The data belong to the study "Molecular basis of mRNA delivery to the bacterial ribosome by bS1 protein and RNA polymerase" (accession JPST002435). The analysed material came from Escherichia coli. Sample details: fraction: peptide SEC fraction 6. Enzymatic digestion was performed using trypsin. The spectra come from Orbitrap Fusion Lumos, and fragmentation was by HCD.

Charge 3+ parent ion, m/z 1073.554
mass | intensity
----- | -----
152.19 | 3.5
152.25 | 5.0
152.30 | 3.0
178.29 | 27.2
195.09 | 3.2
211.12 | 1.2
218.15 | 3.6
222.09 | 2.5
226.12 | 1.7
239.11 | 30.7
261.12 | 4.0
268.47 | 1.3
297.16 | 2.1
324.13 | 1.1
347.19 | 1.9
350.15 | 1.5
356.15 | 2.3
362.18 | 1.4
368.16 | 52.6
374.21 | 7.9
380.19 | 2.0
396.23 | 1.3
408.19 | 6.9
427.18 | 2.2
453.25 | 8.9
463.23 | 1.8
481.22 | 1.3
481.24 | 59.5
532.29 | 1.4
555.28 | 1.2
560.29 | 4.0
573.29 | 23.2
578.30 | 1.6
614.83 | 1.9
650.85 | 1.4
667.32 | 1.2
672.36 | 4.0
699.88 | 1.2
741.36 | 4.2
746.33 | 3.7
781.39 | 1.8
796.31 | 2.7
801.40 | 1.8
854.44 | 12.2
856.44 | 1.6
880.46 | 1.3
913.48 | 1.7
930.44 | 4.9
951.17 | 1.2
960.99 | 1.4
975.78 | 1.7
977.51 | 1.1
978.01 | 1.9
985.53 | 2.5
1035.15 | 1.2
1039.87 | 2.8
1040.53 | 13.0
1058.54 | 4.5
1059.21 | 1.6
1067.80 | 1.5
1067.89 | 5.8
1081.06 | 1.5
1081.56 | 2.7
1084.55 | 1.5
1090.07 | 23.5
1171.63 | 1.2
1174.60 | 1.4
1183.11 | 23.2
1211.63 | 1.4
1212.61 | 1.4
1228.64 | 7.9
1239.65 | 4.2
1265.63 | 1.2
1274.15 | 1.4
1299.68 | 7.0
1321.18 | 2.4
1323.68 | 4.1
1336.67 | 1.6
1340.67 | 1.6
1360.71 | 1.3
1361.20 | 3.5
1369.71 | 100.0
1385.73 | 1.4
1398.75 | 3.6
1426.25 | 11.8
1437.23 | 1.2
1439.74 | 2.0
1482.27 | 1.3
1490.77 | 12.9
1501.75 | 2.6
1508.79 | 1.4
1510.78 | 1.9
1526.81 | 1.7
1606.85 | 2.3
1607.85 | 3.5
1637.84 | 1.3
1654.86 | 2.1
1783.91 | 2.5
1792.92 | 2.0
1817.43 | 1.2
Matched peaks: 218.15 (y2); 347.19 (y3); 573.29 (y5); 672.36 (y6); 801.40 (y7); 930.44 (y8); 1058.54 (y9); 1171.63 (y10); 1228.64 (y11); 614.83 (y11^2); 1299.68 (y12); 1398.75 (y13); 699.88 (y13^2); 1526.81 (y14); 1654.86 (y15); 1783.91 (y16); 977.51 (y18^2); 1090.07 (y20^2); 1183.11 (y21^2); 1239.65 (y22^2); 1321.18 (y23^2); 1369.71 (y24^2); 1426.25 (y25^2); 951.17 (y25^3); 1490.77 (y26^2); 1039.87 (y27^3); 239.11 (b2); 368.16 (b3); 481.24 (b4); 578.30 (b5); 741.36 (b6); 854.44 (b7); 1040.53 (b8); 1265.63 (b10); 1336.67 (b11); 1081.06 (b19^2); 1274.15 (b22^2); 1323.68 (b23^2); 555.28 (y5-H2O); 1211.63 (y11-NH3); 1637.84 (y15-NH3); 1081.56 (y20-NH3^2); 1174.60 (y21-NH3^2); 1360.71 (y24-H2O^2); 1361.20 (y24-NH3^2); 1482.27 (y26-NH3^2); 350.15 (b3-H2O); 463.23 (b4-H2O); 560.29 (b5-H2O); 211.12 (a2); 453.25 (a4); 1067.89 (precursor-NH3^3); 226.12 (PQ internal); 261.12 (PY internal); 297.16 (PQA internal); 356.15 (PEE internal); 362.18 (HEI-H2O internal); 374.21 (IPY internal); 380.19 (HEI internal); 396.23 (PQAV internal); 427.18 (PEEA internal); 978.01 (y18^2 13C)
Match: THEIPYIWPQAVEQQVAGLKEEVPEEAK
Estimated probability: 0.99
Modifications: none
Formula: C146H224N36O46
Theoretical neutral mass: 3217.6295 Da
Bond coverage: 24 of 27
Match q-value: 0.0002
Protein match: Ribonuclease R (rnr, P21499)
Position in protein: 230-257
Organism: Escherichia coli
Measured neutral mass: 3217.640 Da